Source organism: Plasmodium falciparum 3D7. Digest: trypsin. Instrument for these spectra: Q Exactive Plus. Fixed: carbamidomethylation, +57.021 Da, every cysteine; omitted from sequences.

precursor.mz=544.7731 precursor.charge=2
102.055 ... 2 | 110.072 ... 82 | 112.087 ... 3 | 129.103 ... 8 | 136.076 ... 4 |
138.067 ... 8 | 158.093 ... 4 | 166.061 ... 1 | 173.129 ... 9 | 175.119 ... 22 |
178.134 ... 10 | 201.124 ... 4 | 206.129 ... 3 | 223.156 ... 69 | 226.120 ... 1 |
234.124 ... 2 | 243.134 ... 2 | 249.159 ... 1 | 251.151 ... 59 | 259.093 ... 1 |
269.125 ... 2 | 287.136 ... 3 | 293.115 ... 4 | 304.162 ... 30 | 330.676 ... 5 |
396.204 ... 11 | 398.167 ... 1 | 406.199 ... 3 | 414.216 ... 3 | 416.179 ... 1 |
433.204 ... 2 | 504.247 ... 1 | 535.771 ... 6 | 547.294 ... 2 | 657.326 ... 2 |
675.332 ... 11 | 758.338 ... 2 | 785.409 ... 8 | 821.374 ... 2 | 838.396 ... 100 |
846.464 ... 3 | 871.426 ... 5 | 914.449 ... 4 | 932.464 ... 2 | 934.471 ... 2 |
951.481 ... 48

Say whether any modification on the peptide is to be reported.
None to report.

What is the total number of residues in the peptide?
8 residues.

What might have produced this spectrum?
1. HLYELEER 99%

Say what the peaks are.
* 102.06 = immonium E
* 110.07 = immonium H
* 112.09 = immonium R-NH3
* 136.08 = immonium Y
* 158.09 = y1-NH3+
* 175.12 = y1+
* 223.16 = a2+
* 243.13 = int(EL)
* 251.15 = b2+
* 259.09 = int(EE)
* 287.14 = y2-NH3+
* 293.12 = int(YE)
* 304.16 = y2+
* 396.20 = b3-H2O+
* 406.20 = int(LYE)
* 414.22 = b3+
* 416.18 = y3-NH3+
* 433.20 = y3+
* 535.77 = precursor-H2O++
* 657.33 = y5-H2O+
* 675.33 = y5+
* 821.37 = y6-NH3+
* 838.40 = y6+
* 951.48 = y7+

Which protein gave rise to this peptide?
Osmiophilic body protein G377 (PF3D7_1250100, Q8I4T3), residues 1533 to 1540.